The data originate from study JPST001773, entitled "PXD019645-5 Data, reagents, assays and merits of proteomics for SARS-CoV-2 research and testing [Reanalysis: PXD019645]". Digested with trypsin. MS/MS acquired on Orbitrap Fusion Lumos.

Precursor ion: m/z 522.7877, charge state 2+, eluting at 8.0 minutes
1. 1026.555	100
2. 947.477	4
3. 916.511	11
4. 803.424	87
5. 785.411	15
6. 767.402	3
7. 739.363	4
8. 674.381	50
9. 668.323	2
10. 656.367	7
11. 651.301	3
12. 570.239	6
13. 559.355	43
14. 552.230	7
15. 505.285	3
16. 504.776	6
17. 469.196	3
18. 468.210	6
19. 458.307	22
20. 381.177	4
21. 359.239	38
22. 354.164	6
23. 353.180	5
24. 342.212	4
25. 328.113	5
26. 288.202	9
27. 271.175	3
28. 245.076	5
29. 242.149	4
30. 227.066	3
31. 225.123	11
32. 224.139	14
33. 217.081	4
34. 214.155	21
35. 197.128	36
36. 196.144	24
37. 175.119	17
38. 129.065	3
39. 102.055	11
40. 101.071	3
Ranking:
1) QLEDTVALR (prob. 99%)
Modifications: none
Molecular formula: C44H77N13O16
Share of listed intensity explained: 68%
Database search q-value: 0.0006
Interpreted peaks: 101.07 a1, 102.06 immonium E, 175.12 y1, 214.16 a2, 217.08 internal DT, 224.14 b2-H2O, 225.12 b2-NH3, 227.07 internal ED-H2O, 242.15 b2, 245.08 internal ED, 271.18 y2-NH3, 288.20 y2, 342.21 y3-NH3, 353.18 b3-H2O, 354.16 b3-NH3, 359.24 y3, 458.31 y4, 468.21 b4-H2O, 469.20 b4-NH3, 559.36 y5, 570.24 b5-NH3, 656.37 y6-H2O, 668.32 b6-H2O, 674.38 y6, 739.36 b7-H2O, 785.41 y7-H2O, 803.42 y7, 916.51 y8